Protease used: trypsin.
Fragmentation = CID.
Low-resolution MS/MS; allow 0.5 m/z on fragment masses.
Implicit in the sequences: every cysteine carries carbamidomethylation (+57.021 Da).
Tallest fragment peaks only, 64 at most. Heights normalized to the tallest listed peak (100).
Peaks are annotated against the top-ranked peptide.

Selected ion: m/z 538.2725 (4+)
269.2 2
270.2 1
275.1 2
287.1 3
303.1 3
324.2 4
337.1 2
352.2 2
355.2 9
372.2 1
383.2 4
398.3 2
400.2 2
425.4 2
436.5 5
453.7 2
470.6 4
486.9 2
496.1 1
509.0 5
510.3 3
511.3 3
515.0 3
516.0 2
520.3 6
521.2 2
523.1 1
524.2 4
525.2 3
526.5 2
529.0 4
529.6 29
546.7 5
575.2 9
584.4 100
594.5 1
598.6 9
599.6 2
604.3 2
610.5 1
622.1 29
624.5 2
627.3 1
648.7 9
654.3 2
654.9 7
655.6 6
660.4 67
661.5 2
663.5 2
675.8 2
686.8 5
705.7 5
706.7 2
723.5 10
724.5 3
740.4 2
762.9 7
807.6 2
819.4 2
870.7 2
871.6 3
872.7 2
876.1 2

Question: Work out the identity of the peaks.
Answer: 648.7 = y(11) 2+, 762.9 = y(13) 2+ +DL, 819.4 = y(14) 2+ +I, 876.1 = y(15) 2+ +L, 584.4 = y(15) 3+, 622.1 = y(16) 3+ +I, 660.4 = y(17) 3+ +D, 287.1 = b(3) +GND, 529.6 = b(10) 2+, 383.2 = b(4)-NH3, 723.5 = b(7)-H2O, 575.2 = y(4) or y(10) 2+, 724.5 = b(7)-H2O iso1

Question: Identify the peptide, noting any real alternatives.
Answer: GNDILIDLFGADHHGYINR[+10.0083] (0.99)

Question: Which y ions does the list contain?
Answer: y11, y13, y14, y15, y16 and y17.

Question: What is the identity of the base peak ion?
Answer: The ion observed at m/z 584.4 is y(15) 3+. It represents the last 15 residues (LIDLFGADHHGYINR), charge 3+.

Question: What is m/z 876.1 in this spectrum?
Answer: At m/z 876.1 the ion is y(15) 2+, which denotes the last 15 residues (LIDLFGADHHGYINR), charge 2+.